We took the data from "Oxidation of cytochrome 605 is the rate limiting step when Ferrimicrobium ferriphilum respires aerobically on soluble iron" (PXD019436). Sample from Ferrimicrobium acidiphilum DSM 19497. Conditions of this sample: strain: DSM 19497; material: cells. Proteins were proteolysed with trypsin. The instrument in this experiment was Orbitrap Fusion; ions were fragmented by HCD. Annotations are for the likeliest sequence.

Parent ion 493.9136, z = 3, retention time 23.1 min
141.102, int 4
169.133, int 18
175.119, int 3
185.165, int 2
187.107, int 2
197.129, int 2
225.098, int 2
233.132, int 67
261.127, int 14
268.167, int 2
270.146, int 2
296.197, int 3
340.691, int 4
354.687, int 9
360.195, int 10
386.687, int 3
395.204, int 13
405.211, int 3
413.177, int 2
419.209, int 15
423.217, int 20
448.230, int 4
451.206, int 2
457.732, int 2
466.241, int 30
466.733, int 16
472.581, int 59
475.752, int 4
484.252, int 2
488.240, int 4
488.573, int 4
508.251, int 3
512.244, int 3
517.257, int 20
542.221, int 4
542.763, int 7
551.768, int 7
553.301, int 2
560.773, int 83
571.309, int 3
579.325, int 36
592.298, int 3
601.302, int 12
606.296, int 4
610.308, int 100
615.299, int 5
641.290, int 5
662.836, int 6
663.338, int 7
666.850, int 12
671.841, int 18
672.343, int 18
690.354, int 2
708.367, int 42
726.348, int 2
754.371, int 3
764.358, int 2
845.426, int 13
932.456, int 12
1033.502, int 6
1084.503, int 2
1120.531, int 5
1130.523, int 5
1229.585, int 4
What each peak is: 175.119 y1 +R, 395.204 y3 +GY, 466.241 y4 +A, 579.325 y5 +L, 708.367 y6 +E, 354.687 y6 2+, 845.426 y7 +H, 423.217 y7 2+, 932.456 y8 +S, 466.733 y8 2+, 1033.502 y9 +T, 517.257 y9 2+, 1120.531 y10 +S, 560.773 y10 2+, 610.308 y11 2+ +V, 666.850 y12 2+ +I, 261.127 b2 +M[Oxidation]I, 360.195 b3 +V, 386.687 b7 2+, 451.206 b8 2+ +E, 448.230 y4-H2O, 690.354 y6-H2O, 457.732 y8-H2O 2+, 508.251 y9-H2O 2+, 551.768 y10-H2O 2+, 601.302 y11-H2O 2+, 197.129 b2-CH4SO, 296.197 b3-CH4SO, 571.309 b6-CH4SO, 233.132 a2, 472.581 parent-CH4SO 3+, 488.240 parent-NH3 3+, 187.107 int VS, 225.098 int SH, 405.211 int LAGY, 413.177 int STSH, 488.573 parent-NH3 3+ M+1
Peptide call: M[Oxidation]IVSTSHELAGYR (confident)
Mods: oxidation on M1 | Chemical formula: C63H102N18O21S | Monoisotopic mass: 1478.7188 Da | Bonds covered: 11 of 12 | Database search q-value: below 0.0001 | Organism: Ferrimicrobium acidiphilum | Residues whose order the peaks leave open: G11-Y12